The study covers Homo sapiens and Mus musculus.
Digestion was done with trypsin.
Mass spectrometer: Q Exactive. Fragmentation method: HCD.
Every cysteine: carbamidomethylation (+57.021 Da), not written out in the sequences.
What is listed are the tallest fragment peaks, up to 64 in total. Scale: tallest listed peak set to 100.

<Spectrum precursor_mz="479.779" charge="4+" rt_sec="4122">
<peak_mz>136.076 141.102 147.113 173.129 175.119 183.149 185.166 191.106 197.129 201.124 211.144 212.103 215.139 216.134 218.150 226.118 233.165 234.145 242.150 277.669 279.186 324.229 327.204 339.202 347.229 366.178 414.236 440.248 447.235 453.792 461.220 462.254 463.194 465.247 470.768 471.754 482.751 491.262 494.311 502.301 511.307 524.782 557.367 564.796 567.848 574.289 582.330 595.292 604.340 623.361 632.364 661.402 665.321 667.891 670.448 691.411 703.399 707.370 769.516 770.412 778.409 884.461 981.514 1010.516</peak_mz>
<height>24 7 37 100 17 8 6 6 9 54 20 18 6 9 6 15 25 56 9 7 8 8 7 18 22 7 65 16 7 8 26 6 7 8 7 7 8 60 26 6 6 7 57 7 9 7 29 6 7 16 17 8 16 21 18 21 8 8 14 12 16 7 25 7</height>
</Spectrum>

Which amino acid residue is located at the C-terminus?
Lysine (K).

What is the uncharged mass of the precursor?
The neutral mass is 1915.087 Da, from (m/z − 1.00728) × 4.

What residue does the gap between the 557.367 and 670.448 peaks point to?
Peak-to-peak difference 113.081; matches leucine or isoleucine (L/I), residue mass 113.084.

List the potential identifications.
DKLGPAAEIDHVIPLISK
Posterior probability: 99%

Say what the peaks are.
internal IS-CO = 173.13; b4 = 414.24; y5 = 557.37; y2 = 234.15; internal IS = 201.12; y1 = 147.11; b6 = 582.33; y3 = 347.23; y12++ = 667.89; internal IP = 211.14; y6 = 670.45; b3-H2O = 339.20; y11++ = 632.36; y11-H2O++ = 623.36; b2-H2O = 226.12; y7 = 769.52; y10++ = 567.85; a2 = 216.13; internal IP-CO = 183.15; internal IDHV = 465.25; y8++ = 453.79; y13++ = 703.40; y5++ = 279.19; internal IPL = 324.23; b11++ = 574.29; internal IDH = 366.18; b10 = 1010.52; y9++ = 511.31; y9-H2O++ = 502.30

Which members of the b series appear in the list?
b4, b6, b10 and b11.